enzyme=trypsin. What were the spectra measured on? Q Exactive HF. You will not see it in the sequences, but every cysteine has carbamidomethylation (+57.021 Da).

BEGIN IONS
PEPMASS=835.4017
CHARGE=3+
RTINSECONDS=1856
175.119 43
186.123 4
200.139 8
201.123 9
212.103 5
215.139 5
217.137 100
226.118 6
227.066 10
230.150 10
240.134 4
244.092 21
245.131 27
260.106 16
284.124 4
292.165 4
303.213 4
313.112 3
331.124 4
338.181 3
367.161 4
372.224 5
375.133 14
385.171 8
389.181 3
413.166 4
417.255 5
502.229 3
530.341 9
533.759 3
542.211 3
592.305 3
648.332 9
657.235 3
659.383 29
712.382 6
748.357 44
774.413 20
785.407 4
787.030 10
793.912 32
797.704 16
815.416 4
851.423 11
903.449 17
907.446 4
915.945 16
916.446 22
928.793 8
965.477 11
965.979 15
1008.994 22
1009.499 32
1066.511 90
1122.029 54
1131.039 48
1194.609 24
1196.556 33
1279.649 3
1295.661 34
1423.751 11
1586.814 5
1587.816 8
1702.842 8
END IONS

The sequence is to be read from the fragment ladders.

Precursor m/z = 835.4017, charge = 3+, neutral mass = 2503.183 Da.

y ions in order from the C-terminus, measured from water plus a proton (19.018):
y1 175.119: +156.101 = R
y2 303.213: +128.094 = K
y3 417.255: +114.042 = N
y4 530.341: +113.086 = L/I
y5 659.383: +129.042 = E
y6 774.413: +115.030 = D
y7 903.449: +129.036 = E
y8 1066.511: +163.062 = Y
y9 1194.609: +128.098 = K
y10 1295.661: +101.052 = T
y11 1423.751: +128.090 = K
y12 1586.814: +163.063 = Y
Last y ion to whole peptide (MH+): 917.38 = a gap, not read here

Sequence with mass gaps: <gap 917.38>YKTKYEDELNKR. L stands for leucine or isoleucine, which have the same mass.

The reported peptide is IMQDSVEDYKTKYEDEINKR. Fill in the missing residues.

- IMQDSVED: calculated 917.380, observed 917.38
Its calculated mass is 2503.190 Da, and the precursor gives 2503.183.

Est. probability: 0.99
Fragment assignments:
217.137 → a2
1066.511 → y8
1122.029 → y18-NH3²⁺
175.119 → y1
1295.661 → y10
1009.499 → y16²⁺ 13C
793.912 → y12²⁺
659.383 → y5
245.131 → b2
1194.609 → y9
1008.994 → y16²⁺
916.446 → y14²⁺ 13C
244.092 → internal-QD
774.413 → y6
903.449 → y7
797.704 → y19³⁺
915.945 → y14²⁺
260.106 → internal-MQ
965.979 → y15²⁺ 13C
375.133 → internal-MQD
851.423 → y13²⁺
1423.751 → y11
965.477 → y15²⁺
230.150 → internal-KT
648.332 → y10²⁺
530.341 → y4
1587.816 → y12 13C
712.382 → y11²⁺
417.255 → y3
1586.814 → y12
303.213 → y2
331.124 → internal-QDS
292.165 → internal-YK
533.759 → y8²⁺
313.112 → internal-QDS-H2O